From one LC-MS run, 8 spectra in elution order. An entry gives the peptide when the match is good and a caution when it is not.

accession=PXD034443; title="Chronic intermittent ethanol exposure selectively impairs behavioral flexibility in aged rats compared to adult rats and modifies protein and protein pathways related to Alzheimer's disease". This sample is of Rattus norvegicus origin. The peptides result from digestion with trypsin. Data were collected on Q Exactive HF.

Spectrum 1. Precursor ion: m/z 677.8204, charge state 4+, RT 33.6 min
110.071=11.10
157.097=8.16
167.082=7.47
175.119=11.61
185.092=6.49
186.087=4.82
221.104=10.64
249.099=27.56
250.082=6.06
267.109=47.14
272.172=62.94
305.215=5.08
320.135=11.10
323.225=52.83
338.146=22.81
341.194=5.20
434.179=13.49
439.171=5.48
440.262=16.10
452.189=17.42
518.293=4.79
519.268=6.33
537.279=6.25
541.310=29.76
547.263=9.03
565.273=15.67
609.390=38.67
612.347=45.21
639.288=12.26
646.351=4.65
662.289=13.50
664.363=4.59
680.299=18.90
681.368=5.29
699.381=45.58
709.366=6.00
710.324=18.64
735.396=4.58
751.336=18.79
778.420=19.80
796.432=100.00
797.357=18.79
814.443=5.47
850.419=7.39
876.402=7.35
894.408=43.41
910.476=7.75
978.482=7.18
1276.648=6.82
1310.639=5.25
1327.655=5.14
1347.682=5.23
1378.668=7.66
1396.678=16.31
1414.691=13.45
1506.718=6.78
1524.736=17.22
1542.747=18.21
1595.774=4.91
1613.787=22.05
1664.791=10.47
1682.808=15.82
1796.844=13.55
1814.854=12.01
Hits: {"[+304.2071]-EHANIDAQSGSQASNPSATVS[+79.9663]PR": "near certain"}
Formula: C101[13C]7H176N33[15N]2O44P; Intensity explained: 59%; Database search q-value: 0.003; Source protein: NAD-dependent protein deacetylase sirtuin-2 (Sirt2, Q5RJQ4); Residues: 310-332; Taxon: Rattus norvegicus
Interpreted peaks: 796.43 -> y(8)-H3PO4 | 272.17 -> y(2) | 699.38 -> y(7)-H3PO4 | 612.35 -> y(6)-H3PO4 | 894.41 -> y(8) | 541.31 -> y(5)-H3PO4 | 1613.79 -> b(13) | 797.36 -> y(7) | 710.32 -> y(6) | 1542.75 -> b(12) | 1524.74 -> b(12)-H2O | 1396.68 -> b(11)-H2O | 440.26 -> y(4)-H3PO4 | 1682.81 -> b(14)-H2O | 1796.84 -> b(15)-H2O | 1414.69 -> b(11) | 639.29 -> y(5) | 1814.85 -> b(15) | 175.12 -> y(1) | 110.07 -> imm H | 157.10 -> internal PS-CO | 910.48 -> y(9)-H3PO4 | 167.08 -> internal PS-H2O | 876.40 -> y(8)-H2O | 185.09 -> internal PS | 519.27 -> b(7)-H2O(2+) | 439.17 -> y(3) | 1310.64 -> b(10)-NH3 | 341.19 -> y(3)-H3PO4 | 1327.66 -> b(10) | 305.22 -> cleaved tag | 1595.77 -> b(13)-H2O | 186.09 -> internal AN

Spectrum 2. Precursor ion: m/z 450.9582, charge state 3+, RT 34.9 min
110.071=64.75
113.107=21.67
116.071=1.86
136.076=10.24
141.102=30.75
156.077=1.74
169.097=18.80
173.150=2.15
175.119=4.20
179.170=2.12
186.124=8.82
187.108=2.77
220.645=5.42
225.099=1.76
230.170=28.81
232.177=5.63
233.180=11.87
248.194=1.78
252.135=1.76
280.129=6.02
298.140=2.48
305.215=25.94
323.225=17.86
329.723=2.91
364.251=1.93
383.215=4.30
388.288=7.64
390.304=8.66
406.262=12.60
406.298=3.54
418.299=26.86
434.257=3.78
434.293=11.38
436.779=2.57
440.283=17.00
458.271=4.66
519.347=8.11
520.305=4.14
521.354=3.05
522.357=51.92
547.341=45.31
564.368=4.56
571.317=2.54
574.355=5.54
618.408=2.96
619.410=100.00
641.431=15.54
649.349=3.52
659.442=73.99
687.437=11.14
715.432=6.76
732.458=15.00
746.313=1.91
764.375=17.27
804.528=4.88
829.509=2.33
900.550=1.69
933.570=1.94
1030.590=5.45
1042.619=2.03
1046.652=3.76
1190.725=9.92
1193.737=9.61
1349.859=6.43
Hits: none found

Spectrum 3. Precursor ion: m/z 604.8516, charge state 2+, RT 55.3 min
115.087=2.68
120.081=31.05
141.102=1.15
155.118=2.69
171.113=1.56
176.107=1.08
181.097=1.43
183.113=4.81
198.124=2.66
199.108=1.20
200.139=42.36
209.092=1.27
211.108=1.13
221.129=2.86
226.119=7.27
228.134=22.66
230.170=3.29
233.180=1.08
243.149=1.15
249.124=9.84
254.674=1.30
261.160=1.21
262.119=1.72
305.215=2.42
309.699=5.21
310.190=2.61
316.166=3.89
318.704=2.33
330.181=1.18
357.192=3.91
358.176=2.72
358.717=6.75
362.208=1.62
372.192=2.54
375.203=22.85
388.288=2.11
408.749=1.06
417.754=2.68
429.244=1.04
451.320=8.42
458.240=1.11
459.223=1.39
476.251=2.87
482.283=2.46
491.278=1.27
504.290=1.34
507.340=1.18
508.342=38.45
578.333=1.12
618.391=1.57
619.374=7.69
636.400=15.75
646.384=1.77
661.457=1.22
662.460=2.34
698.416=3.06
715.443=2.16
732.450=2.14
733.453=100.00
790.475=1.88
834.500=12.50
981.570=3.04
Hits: {"NLFTPQGK[+304.2071]": "near certain"}
Formula: C49[13C]7H90N12[15N]2O15; Intensity explained: 86%; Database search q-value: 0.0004; Source protein: Mitochondrial carnitine/acylcarnitine carrier protein (Slc25a20, P97521); Residues: 195-202; Taxon: Rattus norvegicus
Interpreted peaks: 733.45 -> y(4) | 200.14 -> a(2) | 508.34 -> y(2) | 120.08 -> imm F | 375.20 -> b(3) | 228.13 -> b(2) | 636.40 -> y(3) | 834.50 -> y(5) | 249.12 -> internal FT | 451.32 -> y(1) | 619.37 -> y(3)-NH3 | 226.12 -> internal PQ | 358.72 -> y(4)-NH3(2+) | 357.19 -> b(3)-H2O | 981.57 -> y(6) | 476.25 -> b(4) | 221.13 -> internal FT-CO | 358.18 -> b(3)-NH3 | 417.75 -> y(5)(2+) | 198.12 -> internal PQ-CO | 482.28 -> y(6)-H2O(2+) | 305.22 -> cleaved tag | 715.44 -> y(4)-H2O | 362.21 -> internal LFT | 618.39 -> y(3)-H2O | 171.11 -> internal TP-CO | 181.10 -> internal TP-H2O | 459.22 -> b(4)-NH3 | 261.16 -> internal LF | 199.11 -> internal TP | 211.11 -> b(2)-NH3 | 458.24 -> b(4)-H2O | 408.75 -> y(5)-H2O(2+)

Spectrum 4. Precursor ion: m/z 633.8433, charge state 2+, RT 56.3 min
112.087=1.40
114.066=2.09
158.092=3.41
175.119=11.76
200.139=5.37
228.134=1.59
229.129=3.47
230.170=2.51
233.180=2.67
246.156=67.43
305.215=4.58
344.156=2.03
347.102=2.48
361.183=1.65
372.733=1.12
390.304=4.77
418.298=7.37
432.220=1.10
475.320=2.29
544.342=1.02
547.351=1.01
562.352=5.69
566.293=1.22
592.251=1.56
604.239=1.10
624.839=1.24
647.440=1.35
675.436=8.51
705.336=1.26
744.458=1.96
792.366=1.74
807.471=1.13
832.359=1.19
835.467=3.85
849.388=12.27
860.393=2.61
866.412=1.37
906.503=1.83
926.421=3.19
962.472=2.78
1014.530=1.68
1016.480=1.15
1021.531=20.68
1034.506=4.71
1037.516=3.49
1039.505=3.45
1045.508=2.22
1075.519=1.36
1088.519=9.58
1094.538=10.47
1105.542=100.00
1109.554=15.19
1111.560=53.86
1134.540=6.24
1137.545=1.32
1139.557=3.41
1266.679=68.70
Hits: {"[+304.2071]-IGSLC[+57.0215]ADAR": "near certain"}
Formula: C46[13C]7H92N14[15N]2O17S; Intensity explained: 50%; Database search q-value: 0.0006
Interpreted peaks: 1266.68 -> precursor | 246.16 -> y(2) | 1021.53 -> b(7) | 849.39 -> y(8) | 175.12 -> y(1) | 675.44 -> b(4) | 418.30 -> b(1) | 562.35 -> b(3) | 390.30 -> a(1) | 305.22 -> cleaved tag | 835.47 -> b(5) | 229.13 -> y(2)-NH3 | 158.09 -> y(1)-NH3 | 347.10 -> internal C[+57.0215]AD | 475.32 -> b(2) | 344.16 -> y(3)-NH3 | 906.50 -> b(6) | 792.37 -> y(7) | 361.18 -> y(3) | 592.25 -> y(5) | 112.09 -> imm R-NH3 | 647.44 -> a(4) | 705.34 -> y(6) | 624.84 -> precursor-H2O(2+) | 832.36 -> y(8)-NH3 | 807.47 -> a(5) | 432.22 -> y(4) | 544.34 -> b(3)-H2O

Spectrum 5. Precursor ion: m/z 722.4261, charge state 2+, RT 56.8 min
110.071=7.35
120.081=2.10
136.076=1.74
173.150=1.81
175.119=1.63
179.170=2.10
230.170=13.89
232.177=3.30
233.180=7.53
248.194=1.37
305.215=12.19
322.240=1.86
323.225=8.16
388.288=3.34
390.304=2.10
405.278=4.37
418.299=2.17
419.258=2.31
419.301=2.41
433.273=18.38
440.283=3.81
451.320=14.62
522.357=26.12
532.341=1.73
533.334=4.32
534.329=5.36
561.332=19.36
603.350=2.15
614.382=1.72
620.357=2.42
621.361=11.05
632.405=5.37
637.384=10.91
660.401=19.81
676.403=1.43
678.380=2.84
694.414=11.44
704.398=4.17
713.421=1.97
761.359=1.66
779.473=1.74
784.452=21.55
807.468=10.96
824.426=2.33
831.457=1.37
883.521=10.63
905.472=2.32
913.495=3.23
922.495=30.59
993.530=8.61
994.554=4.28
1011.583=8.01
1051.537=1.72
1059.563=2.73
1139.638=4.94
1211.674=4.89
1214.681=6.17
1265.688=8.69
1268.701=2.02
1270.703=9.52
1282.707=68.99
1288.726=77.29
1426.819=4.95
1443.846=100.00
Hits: {"[+304.2071]-QQVFDAK[+304.2071]": "near certain"}
Formula: C53[13C]14H108N12[15N]4O18; Intensity explained: 52%; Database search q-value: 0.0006; Source protein: Tubulin beta-5 chain (Tubb5, P69897); Residues: 291-297; Taxon: Rattus norvegicus
Interpreted peaks: 1443.85 -> precursor | 922.50 -> b(5) | 522.36 -> y(2) | 784.45 -> y(4) | 660.40 -> b(3) | 561.33 -> b(2) | 433.27 -> b(1) | 451.32 -> y(1) | 305.22 -> cleaved tag | 807.47 -> b(4) | 637.38 -> y(3) | 883.52 -> y(5) | 993.53 -> b(6) | 1011.58 -> y(6) | 632.41 -> a(3) | 405.28 -> a(1) | 533.33 -> a(2) | 994.55 -> y(6)-NH3 | 620.36 -> y(3)-NH3 | 905.47 -> b(5)-NH3 | 120.08 -> imm F | 713.42 -> precursor-H2O(2+) | 779.47 -> a(4)

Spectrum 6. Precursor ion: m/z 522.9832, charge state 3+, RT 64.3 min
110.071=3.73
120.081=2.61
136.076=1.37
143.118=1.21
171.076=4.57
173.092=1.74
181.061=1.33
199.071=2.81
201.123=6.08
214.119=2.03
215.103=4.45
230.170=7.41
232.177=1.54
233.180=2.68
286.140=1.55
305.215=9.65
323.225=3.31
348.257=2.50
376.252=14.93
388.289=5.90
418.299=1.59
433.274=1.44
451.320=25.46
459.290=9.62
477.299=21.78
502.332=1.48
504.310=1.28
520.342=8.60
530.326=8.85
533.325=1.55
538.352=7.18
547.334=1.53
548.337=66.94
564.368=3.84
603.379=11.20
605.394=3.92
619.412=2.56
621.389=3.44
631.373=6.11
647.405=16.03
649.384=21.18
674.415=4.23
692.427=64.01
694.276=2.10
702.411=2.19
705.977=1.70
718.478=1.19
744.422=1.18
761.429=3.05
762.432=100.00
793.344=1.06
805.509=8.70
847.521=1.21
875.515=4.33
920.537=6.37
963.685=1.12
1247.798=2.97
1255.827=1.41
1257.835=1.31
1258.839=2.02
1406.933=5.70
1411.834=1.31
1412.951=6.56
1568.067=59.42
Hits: {"[+304.2071]-ATAVDIAT[-18.0106]SK[+304.2071]": "toss-up", "[+304.2071]-ATAVDIATS[-18.0106]K[+304.2071]": "long shot"}
Source protein: Heat shock 70 kDa protein 12A (Hspa12a, A0A8I6A691); Residues: 671-680; Taxon: Rattus norvegicus
Interpreted peaks, assuming the first: 762.43 -> b(5) | 548.34 -> b(3) | 692.43 -> y(4) | 451.32 -> y(1) | 477.30 -> b(2) | 647.41 -> b(4) | 376.25 -> b(1) | 603.38 -> y(3)-H2O | 305.22 -> cleaved tag | 459.29 -> b(2)-H2O | 530.33 -> b(3)-H2O | 805.51 -> y(5) | 520.34 -> a(3) | 538.35 -> y(2) | 920.54 -> y(6) | 171.08 -> internal T[-18.0106]S | 215.10 -> internal VD | 875.52 -> b(6) | 674.42 -> y(4)-H2O | 621.39 -> y(3) | 619.41 -> a(4) | 348.26 -> a(1) | 173.09 -> internal TA | 286.14 -> internal AVD | 847.52 -> a(6) | 744.42 -> b(5)-H2O

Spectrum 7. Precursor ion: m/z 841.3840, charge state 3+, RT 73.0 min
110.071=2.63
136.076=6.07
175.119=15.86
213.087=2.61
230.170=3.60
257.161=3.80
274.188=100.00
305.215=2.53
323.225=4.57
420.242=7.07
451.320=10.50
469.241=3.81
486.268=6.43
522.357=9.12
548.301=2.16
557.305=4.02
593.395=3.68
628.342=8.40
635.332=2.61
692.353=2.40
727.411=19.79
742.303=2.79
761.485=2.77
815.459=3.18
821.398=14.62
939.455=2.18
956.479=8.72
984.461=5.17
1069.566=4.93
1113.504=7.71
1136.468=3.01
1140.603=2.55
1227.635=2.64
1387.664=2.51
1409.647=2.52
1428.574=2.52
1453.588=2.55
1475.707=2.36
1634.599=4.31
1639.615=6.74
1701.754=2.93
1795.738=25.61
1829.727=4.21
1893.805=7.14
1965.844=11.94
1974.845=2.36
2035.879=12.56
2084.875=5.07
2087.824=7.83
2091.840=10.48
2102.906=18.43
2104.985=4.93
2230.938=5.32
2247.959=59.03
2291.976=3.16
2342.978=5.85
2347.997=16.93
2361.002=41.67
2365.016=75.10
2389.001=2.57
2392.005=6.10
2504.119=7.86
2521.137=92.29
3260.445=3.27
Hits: {"[+304.2071]-DQSGEYEC[+57.0215]SALNDVAAPDVR with a sodium ion in place of a proton (+21.982 Da) (unlocalised)": "very likely"}
Source protein: Opioid-binding protein/cell adhesion molecule (Opcml, P32736); Residues: 195-214; Taxon: Rattus norvegicus
Interpreted peaks: 274.19 -> y(2) | 1795.74 -> b(13) | 727.41 -> y(7) | 2102.91 -> y(19) | 175.12 -> y(1) | 821.40 -> b(5) | 1965.84 -> b(15) | 956.48 -> y(9) | 628.34 -> y(6) | 420.24 -> b(1) | 486.27 -> y(4) | 136.08 -> imm Y | 2230.94 -> b(18)-H2O | 984.46 -> b(6) | 1069.57 -> y(10) | 557.31 -> y(5) | 469.24 -> y(4)-NH3 | 257.16 -> y(2)-NH3 | 1701.75 -> y(15) | 1227.64 -> y(12) | 635.33 -> b(3) | 213.09 -> internal PD | 1140.60 -> y(11) | 1453.59 -> b(10) | 305.22 -> cleaved tag | 1387.66 -> y(13) | 692.35 -> b(4) | 1974.85 -> y(18) | 939.46 -> y(9)-NH3 | 548.30 -> b(2)

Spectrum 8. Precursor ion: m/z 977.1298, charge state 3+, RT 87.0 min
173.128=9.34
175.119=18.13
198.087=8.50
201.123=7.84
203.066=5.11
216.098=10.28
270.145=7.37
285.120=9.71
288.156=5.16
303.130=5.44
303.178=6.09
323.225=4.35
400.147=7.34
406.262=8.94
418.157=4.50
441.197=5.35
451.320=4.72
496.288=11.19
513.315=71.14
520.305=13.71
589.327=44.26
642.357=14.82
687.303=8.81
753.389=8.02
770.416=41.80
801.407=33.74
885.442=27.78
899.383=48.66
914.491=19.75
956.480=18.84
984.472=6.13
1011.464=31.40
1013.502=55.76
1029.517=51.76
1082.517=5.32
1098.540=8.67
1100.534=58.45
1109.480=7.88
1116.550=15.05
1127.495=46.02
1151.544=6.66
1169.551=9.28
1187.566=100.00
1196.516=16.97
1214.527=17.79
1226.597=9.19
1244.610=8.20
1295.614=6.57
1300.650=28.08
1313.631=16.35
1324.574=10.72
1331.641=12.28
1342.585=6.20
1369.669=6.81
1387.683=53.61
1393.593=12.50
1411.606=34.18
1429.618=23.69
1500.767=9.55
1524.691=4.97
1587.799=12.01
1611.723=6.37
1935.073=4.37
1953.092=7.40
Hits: no reliable match